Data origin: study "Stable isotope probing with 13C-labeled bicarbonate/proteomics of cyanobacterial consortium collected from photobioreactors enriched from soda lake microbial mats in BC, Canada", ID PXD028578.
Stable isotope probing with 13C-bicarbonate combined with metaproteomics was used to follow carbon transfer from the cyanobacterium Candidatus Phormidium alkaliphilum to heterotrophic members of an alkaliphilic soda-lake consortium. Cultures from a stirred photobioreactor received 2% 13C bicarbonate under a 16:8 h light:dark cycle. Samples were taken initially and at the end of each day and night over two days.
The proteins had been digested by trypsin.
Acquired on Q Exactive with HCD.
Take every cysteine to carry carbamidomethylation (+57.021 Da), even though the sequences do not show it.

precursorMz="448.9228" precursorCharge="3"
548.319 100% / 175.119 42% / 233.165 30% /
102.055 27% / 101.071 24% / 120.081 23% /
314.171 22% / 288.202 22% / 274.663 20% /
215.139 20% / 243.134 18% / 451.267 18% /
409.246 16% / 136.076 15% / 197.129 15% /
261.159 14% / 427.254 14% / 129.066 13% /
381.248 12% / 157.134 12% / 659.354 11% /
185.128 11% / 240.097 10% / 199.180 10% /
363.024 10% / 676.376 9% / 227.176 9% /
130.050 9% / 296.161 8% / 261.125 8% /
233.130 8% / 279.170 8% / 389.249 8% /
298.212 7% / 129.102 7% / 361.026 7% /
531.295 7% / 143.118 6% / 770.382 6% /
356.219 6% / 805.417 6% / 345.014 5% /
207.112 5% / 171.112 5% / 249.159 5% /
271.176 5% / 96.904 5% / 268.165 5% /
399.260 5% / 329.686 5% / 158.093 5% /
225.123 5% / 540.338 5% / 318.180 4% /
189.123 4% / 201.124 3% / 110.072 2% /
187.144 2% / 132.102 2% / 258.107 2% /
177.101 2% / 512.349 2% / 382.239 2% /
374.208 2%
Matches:
1. ELALLEQPYIR 0.99
Modified residues: none
Molecular formula: C62H101N15O18
Theoretical neutral mass: 1343.7449 Da
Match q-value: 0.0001
Measured neutral mass: 1343.747 Da
Peak labels:
imm Q	101.071
a1	102.055
imm Y	136.076
internal LA-CO	157.134
y1-NH3	158.093
y1	175.119
internal LA	185.128
internal LL-CO	199.180
a2	215.139
b2-H2O	225.123
internal LL	227.176
internal PY-CO	233.130
internal EQ-H2O	240.097
b2	243.134
internal EQ	258.107
internal PY	261.125
y2-NH3	271.176
y4++	274.663
y2	288.202
b3-H2O	296.161
internal LAL	298.212
b3	314.171
internal LLE	356.219
internal PYI	374.208
a4	399.260
b4-H2O	409.246
b4	427.254
y3	451.267
y4-NH3	531.295
b5	540.338
y4	548.319
y5-NH3	659.354
y5	676.376
y6	805.417